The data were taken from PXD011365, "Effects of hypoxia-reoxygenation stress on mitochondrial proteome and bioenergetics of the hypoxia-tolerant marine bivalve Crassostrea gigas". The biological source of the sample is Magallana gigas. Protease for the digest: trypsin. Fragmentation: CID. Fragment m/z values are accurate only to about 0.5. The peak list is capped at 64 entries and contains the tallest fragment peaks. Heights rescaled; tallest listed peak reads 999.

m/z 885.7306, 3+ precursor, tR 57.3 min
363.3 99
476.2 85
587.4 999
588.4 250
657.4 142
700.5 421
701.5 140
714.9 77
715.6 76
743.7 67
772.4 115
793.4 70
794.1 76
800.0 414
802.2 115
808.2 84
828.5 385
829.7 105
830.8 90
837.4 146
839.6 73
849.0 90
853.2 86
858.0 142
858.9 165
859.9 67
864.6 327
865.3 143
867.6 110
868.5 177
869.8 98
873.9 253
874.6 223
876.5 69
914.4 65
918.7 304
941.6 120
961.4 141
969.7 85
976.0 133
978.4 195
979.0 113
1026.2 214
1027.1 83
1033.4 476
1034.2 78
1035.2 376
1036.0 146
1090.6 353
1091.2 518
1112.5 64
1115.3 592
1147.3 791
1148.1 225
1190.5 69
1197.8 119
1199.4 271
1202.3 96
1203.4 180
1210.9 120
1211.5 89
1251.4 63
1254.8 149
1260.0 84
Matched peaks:
587.4 y5
1147.3 y19(2+)
1033.4 y17(2+)
700.5 y6
828.5 y7
1035.2 b17(2+)
1090.6 y18(2+)
918.7 y15(2+)
588.4 y5 13C
1026.2 b17-18(2+)
978.4 b16(2+)
1254.8 y21(2+)
858.0 b14(2+)
657.4 y11(2+)
701.5 y6 13C
976.0 y16(2+)
941.6 y8
1197.8 b20(2+)
772.4 y13(2+)
829.7 y7 13C
363.3 b3
849.0 b14-18(2+)
1211.5 y20(2+)
476.2 b4
714.9 y12(2+)
793.4 b13(2+)
914.4 b15(2+)
1112.5 b9
Match: M[+15.9949]SQLDNDYEDDKDELQLPEVSR (99%)
Modifications: oxidation on M1 | Matched intensity: 53% | Bond coverage: 16 of 21 | From protein: Prominin-1-A (A0A8W8IY87) | Location: 838-859 | Species: Magallana gigas | Precursor neutral mass: 2654.170 Da | Order not fixed by the main ion series: Y8-E9, K12-D13, P18-V20, S21-R22